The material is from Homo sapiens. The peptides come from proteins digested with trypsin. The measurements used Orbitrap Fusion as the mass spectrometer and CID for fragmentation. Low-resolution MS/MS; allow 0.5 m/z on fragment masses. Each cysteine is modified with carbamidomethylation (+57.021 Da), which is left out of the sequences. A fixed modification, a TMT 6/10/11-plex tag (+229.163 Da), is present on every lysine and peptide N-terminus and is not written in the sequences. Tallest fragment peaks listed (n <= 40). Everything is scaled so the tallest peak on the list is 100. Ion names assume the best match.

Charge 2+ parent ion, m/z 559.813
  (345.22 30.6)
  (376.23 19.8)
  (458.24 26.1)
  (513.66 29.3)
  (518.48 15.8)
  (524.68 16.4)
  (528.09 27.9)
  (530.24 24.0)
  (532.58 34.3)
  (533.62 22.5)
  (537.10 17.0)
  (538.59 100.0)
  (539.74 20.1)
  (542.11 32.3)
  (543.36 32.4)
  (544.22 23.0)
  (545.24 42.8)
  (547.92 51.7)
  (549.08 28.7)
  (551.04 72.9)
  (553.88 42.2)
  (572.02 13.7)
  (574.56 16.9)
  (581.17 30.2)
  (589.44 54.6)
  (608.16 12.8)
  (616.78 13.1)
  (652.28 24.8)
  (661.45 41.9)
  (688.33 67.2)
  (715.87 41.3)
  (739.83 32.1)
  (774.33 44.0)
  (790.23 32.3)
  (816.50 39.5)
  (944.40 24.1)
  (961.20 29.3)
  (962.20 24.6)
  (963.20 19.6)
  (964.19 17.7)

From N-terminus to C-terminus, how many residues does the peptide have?
Residues: 7.

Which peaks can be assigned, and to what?
345.22 b1 | 458.24 b2 | 530.24 y4 | 551.04 precursor-H2O++ | 589.44 b3 | 661.45 y5 | 688.33 b4 | 774.33 y6 | 816.50 b5 | 944.40 b6

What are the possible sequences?
DIMVQQR [0.99]

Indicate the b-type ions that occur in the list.
b1, b2, b3, b4, b5 and b6.

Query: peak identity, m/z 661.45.
Ion: y5. m/z: 661.45. Corresponds to the last 5 residues (MVQQR), charge 1+.

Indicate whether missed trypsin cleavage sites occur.
No site was missed.

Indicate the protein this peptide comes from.
Pre-mRNA-splicing factor ATP-dependent RNA helicase PRP16 (DHX38, Q92620), residues 1050 to 1056.